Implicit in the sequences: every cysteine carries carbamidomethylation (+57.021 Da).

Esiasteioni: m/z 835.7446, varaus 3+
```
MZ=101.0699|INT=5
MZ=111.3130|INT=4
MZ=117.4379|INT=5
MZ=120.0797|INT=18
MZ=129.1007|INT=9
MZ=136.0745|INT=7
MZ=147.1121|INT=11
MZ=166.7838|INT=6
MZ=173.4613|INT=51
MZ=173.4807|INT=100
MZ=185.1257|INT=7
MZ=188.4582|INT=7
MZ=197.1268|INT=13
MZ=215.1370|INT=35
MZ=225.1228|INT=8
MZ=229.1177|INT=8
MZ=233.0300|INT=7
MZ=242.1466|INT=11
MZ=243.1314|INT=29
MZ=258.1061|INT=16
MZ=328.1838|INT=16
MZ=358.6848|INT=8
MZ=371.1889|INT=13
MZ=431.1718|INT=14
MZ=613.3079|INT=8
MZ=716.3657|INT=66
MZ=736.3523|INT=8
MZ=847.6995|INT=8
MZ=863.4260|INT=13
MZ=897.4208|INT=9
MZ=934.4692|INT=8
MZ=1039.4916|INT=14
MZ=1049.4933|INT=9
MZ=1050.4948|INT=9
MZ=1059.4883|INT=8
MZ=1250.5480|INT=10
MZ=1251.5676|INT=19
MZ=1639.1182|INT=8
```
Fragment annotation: 101.0699 = imm. Q, 120.0797 = imm. F, 129.1007 = y1-H2O, 147.1121 = y1, 215.1370 = a2, 225.1228 = b2-H2O, 243.1314 = b2, 328.1838 = VLD internal, 358.6848 = y6++, 371.1889 = LQE internal, 431.1718 = LDSD internal, 613.3079 = b5, 716.3657 = y6, 863.4260 = y7, 897.4208 = y16++, 934.4692 = y8, 1049.4933 = y9, 1050.4948 = y9 iso1, 1250.5480 = y11
Assignment: ELLQEVLDSDLSNDAFPFSTHK 90%
Modifications: none
Molecular formula: C111H169N27O39
Precursor error: +1.9 ppm
Cleavages seen: 9 of 21
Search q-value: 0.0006
Order not shown by the fragments: E1-L2, L3-E5, L7-L11, S12-N13, P17-H21

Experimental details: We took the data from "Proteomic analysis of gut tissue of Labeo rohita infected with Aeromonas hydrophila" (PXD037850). Sample origin: Labeo rohita. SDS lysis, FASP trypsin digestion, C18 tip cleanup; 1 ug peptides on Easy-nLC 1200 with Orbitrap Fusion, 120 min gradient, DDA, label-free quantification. Sample details: material: intestine tissue; treatment: vehicle (PBS injection); time: 48 hours post infection. The digest was prepared with trypsin. Data were collected with HCD fragmentation on Orbitrap Fusion.